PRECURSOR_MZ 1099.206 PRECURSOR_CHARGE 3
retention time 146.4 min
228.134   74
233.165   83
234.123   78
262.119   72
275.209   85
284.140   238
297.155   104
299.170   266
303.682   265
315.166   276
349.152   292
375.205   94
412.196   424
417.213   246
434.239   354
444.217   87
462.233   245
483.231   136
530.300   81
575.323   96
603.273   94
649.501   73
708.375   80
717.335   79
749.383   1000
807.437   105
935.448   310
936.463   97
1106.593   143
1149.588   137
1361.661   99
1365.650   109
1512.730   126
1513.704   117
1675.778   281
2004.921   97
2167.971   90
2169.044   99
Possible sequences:
1) LSNFLPWQAAYSELYFTDTLWPDFDKK (90%)
Mods: none | Elemental formula: C159H219N33O44 | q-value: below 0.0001 | Source protein: Isoprenyl transferase (uppS, Q8DSJ7) | Protein's organism: Streptococcus mutans | Observed mass: 3294.596 Da | Order taken from the database: L1-N3, P6-Y11, S12-L14, T17-D18, T19-L20, P22-D25
Peak annotations:
228.134   74 (unassigned)
233.165   83 (unassigned)
234.123   78 (internal NF-CO)
262.119   72 (internal NF)
275.209   85 (y2)
284.140   238 (internal PW)
297.155   104 (b3-H2O)
299.170   266 (unassigned)
303.682   265 (unassigned)
315.166   276 (b3)
349.152   292 (internal SNF)
375.205   94 (unassigned)
412.196   424 (internal PWQ)
417.213   246 (unassigned)
434.239   354 (a4)
444.217   87 (b4-H2O)
462.233   245 (b4)
483.231   136 (internal PWQA)
530.300   81 (unassigned)
575.323   96 (b5)
603.273   94 (internal PDFDK)
649.501   73 (unassigned)
708.375   80 (unassigned)
717.335   79 (internal PWQAAY)
749.383   1000 (y6)
807.437   105 (unassigned)
935.448   310 (y7)
936.463   97 (unassigned)
1106.593   143 (unassigned)
1149.588   137 (y9)
1361.661   99 (b12-NH3)
1365.650   109 (y11)
1512.730   126 (y12)
1513.704   117 (unassigned)
1675.778   281 (y13)
2004.921   97 (y16)
2167.971   90 (unassigned)
2169.044   99 (unassigned)

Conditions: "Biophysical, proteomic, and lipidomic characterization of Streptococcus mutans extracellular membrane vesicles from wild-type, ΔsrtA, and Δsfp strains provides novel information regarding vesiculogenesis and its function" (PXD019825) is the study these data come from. Organism(s): Streptococcus mutans serotype C. Experimental condition: material: cytoplasmic membrane; medium: Terleckyj defined medium; genotype: wild type. Peptides were generated by digestion with trypsin. Instrument = Q Exactive HF.